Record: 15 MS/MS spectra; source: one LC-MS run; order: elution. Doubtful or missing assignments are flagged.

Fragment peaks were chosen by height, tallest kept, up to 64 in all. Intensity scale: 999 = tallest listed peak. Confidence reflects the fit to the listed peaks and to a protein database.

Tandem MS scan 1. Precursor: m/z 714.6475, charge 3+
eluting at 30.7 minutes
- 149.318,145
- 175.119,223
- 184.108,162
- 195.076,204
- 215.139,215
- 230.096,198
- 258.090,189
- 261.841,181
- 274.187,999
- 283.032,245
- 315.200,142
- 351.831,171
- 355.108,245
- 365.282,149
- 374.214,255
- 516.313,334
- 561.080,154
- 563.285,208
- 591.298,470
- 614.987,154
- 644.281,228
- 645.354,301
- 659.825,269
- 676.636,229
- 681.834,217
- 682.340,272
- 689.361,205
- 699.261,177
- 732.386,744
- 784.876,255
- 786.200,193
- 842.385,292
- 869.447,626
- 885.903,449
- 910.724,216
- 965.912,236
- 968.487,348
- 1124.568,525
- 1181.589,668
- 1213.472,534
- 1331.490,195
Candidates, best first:
#1 NPC[Carbamidomethyl]SDSYHGPSAHSEIEVR: 99%
Residues whose order the peaks leave open: S6-Y7, P10-A12, I16-E17
Annotated peaks: 175.119 -> y1+, 184.108 -> a2+, 195.076 -> b2-NH3+, 230.096 -> PC[Carbamidomethyl]-CO internal, 258.090 -> PC[Carbamidomethyl] internal, 274.187 -> y2+, 355.108 -> b3-NH3+, 516.313 -> y4+, 591.298 -> y11++, 644.281 -> y17+++, 645.354 -> y5+, 659.825 -> y12++, 676.636 -> y18+++, 732.386 -> y6+, 784.876 -> y14++, 842.385 -> y15++, 869.447 -> y7+, 885.903 -> y16++, 965.912 -> y17++, 1124.568 -> y10+, 1181.589 -> y11+

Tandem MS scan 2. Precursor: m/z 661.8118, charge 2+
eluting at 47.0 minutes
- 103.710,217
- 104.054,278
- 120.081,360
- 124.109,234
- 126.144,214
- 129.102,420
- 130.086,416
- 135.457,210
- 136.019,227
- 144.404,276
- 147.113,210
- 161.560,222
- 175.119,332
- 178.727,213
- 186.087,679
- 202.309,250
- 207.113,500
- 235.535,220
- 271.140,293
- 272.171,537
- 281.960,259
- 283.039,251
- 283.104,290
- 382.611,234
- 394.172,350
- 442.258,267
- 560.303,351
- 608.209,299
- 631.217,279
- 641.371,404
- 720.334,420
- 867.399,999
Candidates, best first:
#1 GQNGVFC[Carbamidomethyl]GGADIK: 90%
Residues whose order the peaks leave open: G1-Q2, N3-V5, G8-I12
Annotated peaks: 120.081 -> imm F, 129.102 -> y1-H2O+, 130.086 -> y1-NH3+, 147.113 -> y1+, 186.087 -> b2+, 271.140 -> NGV internal, 283.104 -> b3-NH3+, 560.303 -> y6+, 720.334 -> y7+, 867.399 -> y8+

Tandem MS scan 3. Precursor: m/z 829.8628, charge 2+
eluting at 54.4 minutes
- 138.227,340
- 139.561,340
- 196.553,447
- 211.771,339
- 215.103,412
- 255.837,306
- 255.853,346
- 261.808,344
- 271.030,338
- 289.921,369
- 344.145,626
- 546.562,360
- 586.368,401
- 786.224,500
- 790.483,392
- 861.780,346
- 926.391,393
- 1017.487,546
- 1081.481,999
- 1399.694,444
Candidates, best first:
#1 VDEFSGSNADTLM[Oxidation]EK: 60%
Annotated peaks: 215.103 -> b2+, 344.145 -> b3+, 1017.487 -> y10-CH4SO+, 1081.481 -> y10+

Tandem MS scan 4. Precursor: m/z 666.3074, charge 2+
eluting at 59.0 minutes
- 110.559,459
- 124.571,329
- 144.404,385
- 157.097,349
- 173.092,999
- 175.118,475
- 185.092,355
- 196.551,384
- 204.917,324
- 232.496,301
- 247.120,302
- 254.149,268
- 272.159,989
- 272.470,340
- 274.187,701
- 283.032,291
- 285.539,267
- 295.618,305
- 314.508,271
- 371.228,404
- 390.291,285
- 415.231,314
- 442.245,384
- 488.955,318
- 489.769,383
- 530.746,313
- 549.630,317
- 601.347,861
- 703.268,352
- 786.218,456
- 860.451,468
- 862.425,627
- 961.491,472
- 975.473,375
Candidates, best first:
#1 SPDGDC[Carbamidomethyl]VPVVMR: 90%
Residues whose order the peaks leave open: S1-P2, D3-G4, C6-V7, P8-M11
Annotated peaks: 157.097 -> a2+, 175.118 -> y1+, 185.092 -> b2+, 601.347 -> y5+, 860.451 -> y7+, 975.473 -> y8+
Looks chimeric with: TAVVVGTVTDDVR/2 at m/z 666.36, with 173.092 -> b2+, 272.159 -> b3+, 274.187 -> y2+, 371.228 -> b4+, 862.425 -> y8+, 961.491 -> y9+

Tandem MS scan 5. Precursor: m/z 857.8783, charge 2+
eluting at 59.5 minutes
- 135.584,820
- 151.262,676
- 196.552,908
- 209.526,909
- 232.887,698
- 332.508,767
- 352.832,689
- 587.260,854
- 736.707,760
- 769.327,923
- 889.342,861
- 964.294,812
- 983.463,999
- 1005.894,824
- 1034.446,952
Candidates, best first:
#1 GQGM[Oxidation]AEAATIC[Carbamidomethyl]NSNFK: 60%
Annotated peaks: 769.327 -> y6+, 983.463 -> y8+

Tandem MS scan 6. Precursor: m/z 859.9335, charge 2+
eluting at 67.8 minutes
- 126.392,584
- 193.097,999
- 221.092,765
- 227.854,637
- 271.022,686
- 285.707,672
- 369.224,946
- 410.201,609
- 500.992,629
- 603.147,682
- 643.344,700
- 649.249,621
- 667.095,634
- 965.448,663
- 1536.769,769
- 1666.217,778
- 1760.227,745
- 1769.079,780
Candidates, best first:
#1 GYGFEAAQEQLRPPR: 60%
Annotated peaks: 193.097 -> a2+, 221.092 -> b2+, 369.224 -> y3+

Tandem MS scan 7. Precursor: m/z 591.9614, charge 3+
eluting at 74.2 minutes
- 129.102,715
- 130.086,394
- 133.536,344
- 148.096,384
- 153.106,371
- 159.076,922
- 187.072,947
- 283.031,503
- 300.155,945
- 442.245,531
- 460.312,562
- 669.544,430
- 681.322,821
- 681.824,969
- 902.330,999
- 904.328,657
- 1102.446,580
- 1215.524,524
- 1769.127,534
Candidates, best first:
#1 DALLPC[Carbamidomethyl]DREEDISIK: 90%
Residues whose order the peaks leave open: D1-A2, P5-D11, I12-K15
Annotated peaks: 129.102 -> y1-H2O+, 130.086 -> y1-NH3+, 159.076 -> a2+, 187.072 -> b2+, 300.155 -> b3+, 460.312 -> y4+, 681.322 -> y11++, 681.824 -> y11++ isotope

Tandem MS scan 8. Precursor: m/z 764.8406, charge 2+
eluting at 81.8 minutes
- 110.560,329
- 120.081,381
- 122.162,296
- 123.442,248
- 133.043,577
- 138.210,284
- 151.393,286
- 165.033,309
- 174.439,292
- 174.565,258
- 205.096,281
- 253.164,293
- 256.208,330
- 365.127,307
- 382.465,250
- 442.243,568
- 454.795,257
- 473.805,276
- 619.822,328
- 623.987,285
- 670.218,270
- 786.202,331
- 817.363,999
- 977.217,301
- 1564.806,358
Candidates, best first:
#1 GFC[Carbamidomethyl]VTFPDSDQQK: 90%
Residues whose order the peaks leave open: G1-F2, V4-F6, P7-K13
Annotated peaks: 120.081 -> imm F, 133.043 -> imm C(cam), 205.096 -> b2+, 365.127 -> b3+, 817.363 -> y7+

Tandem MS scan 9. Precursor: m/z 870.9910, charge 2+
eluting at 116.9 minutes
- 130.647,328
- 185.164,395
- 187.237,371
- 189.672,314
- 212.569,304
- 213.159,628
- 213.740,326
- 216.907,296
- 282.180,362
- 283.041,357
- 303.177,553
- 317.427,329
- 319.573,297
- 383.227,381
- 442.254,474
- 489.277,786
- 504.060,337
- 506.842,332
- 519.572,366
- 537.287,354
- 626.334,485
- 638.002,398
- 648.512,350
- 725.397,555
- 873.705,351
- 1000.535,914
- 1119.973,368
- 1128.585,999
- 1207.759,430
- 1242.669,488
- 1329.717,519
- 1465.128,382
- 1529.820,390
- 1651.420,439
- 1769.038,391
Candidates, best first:
#1 LVSLSLQQFVHSVGAR: 90%
Residues whose order the peaks leave open: L1-V2, S3-L6, Q8-F9, S12-V13, G14-R16
Annotated peaks: 185.164 -> a2+, 213.159 -> b2+, 282.180 -> b3-H2O+, 303.177 -> y3+, 489.277 -> y5+, 626.334 -> y6+, 725.397 -> y7+, 1000.535 -> y9+, 1128.585 -> y10+

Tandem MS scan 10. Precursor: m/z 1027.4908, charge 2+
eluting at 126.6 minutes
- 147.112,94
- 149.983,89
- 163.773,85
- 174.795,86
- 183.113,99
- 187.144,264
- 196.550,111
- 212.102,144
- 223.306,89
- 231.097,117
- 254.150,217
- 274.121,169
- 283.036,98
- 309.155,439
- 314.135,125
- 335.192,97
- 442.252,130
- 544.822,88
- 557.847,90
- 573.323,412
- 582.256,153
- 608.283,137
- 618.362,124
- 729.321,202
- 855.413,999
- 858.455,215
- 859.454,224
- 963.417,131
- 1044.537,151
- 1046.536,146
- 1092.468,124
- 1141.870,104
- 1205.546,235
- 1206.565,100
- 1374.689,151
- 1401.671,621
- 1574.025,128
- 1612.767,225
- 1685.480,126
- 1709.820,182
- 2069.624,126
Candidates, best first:
#1 IC[Carbamidomethyl]APPNPVLEAYFC[Carbamidomethyl]STSK: 99%
Residues whose order the peaks leave open: I1-C2, P5-N6, P7-V8, A11-Y12, C14-S15, T16-S17
Annotated peaks: 147.112 -> y1+, 212.102 -> PN internal, 274.121 -> b2+, 309.155 -> PPN internal, 335.192 -> y3+, 582.256 -> y5+, 618.362 -> PPNPVL internal, 729.321 -> y6+, 855.413 -> y15++, 963.417 -> y8+, 1092.468 -> y9+, 1205.546 -> y10+, 1401.671 -> y12+, 1612.767 -> y14+, 1709.820 -> y15+

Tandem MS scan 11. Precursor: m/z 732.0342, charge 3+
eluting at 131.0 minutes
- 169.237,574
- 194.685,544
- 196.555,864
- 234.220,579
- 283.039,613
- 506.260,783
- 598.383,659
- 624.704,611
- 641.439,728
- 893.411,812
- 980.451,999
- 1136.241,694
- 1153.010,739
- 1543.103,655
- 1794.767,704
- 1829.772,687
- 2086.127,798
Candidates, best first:
#1 LMGVESVLVTNASGGIC[Carbamidomethyl]PDFK: 60%
Annotated peaks: 506.260 -> y4+, 893.411 -> y8+, 980.451 -> y9+

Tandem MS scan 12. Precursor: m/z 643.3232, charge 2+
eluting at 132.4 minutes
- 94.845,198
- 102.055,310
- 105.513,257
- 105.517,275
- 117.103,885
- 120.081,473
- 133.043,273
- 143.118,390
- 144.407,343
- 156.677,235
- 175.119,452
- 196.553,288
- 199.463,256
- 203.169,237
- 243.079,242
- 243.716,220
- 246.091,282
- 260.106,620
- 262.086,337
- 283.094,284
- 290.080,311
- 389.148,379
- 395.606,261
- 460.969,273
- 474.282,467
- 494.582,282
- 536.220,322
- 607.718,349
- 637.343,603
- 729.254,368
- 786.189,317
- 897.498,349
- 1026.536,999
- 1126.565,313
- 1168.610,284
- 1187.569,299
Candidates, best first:
#1 VC[Carbamidomethyl]EFLYWIR: 99%
Residues whose order the peaks leave open: V1-C2, W7-I8
Annotated peaks: 102.055 -> imm E, 120.081 -> imm F, 133.043 -> imm C(cam), 175.119 -> y1+, 260.106 -> b2+, 389.148 -> b3+, 474.282 -> y3+, 536.220 -> b4+, 637.343 -> y4+, 897.498 -> y6+, 1026.536 -> y7+

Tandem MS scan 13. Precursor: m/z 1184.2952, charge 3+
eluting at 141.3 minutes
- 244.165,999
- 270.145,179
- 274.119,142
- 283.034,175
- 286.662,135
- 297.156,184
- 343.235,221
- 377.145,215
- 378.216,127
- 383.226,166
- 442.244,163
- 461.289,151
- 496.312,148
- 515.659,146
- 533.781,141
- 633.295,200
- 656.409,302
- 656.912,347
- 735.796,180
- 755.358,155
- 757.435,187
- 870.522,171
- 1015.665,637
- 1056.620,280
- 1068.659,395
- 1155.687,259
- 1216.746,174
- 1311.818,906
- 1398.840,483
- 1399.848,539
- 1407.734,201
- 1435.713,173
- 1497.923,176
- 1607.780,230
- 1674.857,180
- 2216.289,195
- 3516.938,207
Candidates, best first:
#1 EIPATLIHEDDLC[Carbamidomethyl]VAFNDVSPQAPIHILVVPK: 60%
Annotated peaks: 244.165 -> y2+, 270.145 -> PAT internal, 297.156 -> PQA internal, 343.235 -> y3+, 377.145 -> FND internal, 383.226 -> IPAT internal, 461.289 -> PIHI internal, 496.312 -> PATLI internal, 656.409 -> y12++, 656.912 -> y12++ isotope, 1015.665 -> y9+, 1311.818 -> y12+, 1398.840 -> y13+, 1399.848 -> y13+ isotope, 1497.923 -> y14+

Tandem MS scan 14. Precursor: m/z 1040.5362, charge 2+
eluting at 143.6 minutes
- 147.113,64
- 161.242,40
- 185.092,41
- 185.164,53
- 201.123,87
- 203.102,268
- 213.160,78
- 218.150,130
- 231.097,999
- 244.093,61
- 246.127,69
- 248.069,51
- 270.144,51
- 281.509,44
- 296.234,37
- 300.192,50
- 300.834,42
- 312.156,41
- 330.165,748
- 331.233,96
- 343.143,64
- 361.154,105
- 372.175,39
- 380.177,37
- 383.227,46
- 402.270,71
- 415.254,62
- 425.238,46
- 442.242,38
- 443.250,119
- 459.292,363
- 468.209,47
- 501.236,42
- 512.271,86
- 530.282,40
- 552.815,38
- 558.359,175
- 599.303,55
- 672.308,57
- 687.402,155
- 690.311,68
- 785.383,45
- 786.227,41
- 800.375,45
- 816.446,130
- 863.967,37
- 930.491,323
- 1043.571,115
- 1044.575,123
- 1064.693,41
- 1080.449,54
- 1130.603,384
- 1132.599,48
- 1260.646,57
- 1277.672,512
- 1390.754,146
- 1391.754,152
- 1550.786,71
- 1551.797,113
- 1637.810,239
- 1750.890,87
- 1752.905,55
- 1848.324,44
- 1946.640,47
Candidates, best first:
#1 TEVISC[Carbamidomethyl]IFSLNEEVGALAK: 99%
Residues whose order the peaks leave open: T1-E2
Annotated peaks: 147.113 -> y1+, 185.164 -> VI-CO internal, 201.123 -> y2-NH3+, 203.102 -> a2+, 213.160 -> VI internal, 218.150 -> y2+, 231.097 -> b2+, 244.093 -> NE internal, 248.069 -> SC[Carbamidomethyl] internal, 300.192 -> VIS internal, 312.156 -> b3-H2O+, 330.165 -> b3+, 331.233 -> y3+, 343.143 -> ISC[Carbamidomethyl]-H2O internal, 361.154 -> ISC[Carbamidomethyl] internal, 402.270 -> y4+, 415.254 -> a4+, 425.238 -> b4-H2O+, 443.250 -> b4+, 459.292 -> y5+, 512.271 -> b5-H2O+, 530.282 -> b5+, 558.359 -> y6+, 672.308 -> b6-H2O+, 687.402 -> y7+, 690.311 -> b6+, 785.383 -> b7-H2O+, 816.446 -> y8+, 930.491 -> y9+, 1043.571 -> y10+, 1044.575 -> y10+ isotope, 1130.603 -> y11+, 1260.646 -> y12-NH3+, 1277.672 -> y12+, 1390.754 -> y13+, 1391.754 -> y13+ isotope, 1550.786 -> y14+, 1551.797 -> y14+ isotope, 1637.810 -> y15+, 1750.890 -> y16+

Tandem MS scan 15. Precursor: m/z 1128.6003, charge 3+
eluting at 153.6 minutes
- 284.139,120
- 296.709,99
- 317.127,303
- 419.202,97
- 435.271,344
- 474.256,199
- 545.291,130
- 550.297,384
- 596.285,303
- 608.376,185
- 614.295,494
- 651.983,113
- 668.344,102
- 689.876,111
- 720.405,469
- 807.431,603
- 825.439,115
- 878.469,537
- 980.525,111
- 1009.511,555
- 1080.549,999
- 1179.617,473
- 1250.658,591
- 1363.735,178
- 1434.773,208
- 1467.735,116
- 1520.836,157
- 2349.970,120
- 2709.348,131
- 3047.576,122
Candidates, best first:
#1 GVC[Carbamidomethyl]PSLPLGVQILSSANQQALAVAMASGLDFIR: 90%
Residues whose order the peaks leave open: G1-C3, P4-L6, P7-V10, Q11-Q19, G28-L29, F31-R33
Annotated peaks: 317.127 -> b3+, 435.271 -> y3+, 550.297 -> y4+, 596.285 -> b6-H2O+, 608.376 -> PLGVQI internal, 614.295 -> b6+, 720.405 -> y6+, 807.431 -> y7+, 878.469 -> y8+, 980.525 -> b10+, 1009.511 -> y9+, 1080.549 -> y10+, 1179.617 -> y11+, 1250.658 -> y12+, 1363.735 -> y13+, 1434.773 -> y14+

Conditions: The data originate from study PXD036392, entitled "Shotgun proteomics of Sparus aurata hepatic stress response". organism=Sparus aurata. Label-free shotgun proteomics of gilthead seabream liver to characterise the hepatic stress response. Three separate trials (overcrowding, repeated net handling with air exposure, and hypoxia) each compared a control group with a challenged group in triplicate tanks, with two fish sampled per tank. The digestion used trypsin. Analysis was carried out on Q Exactive.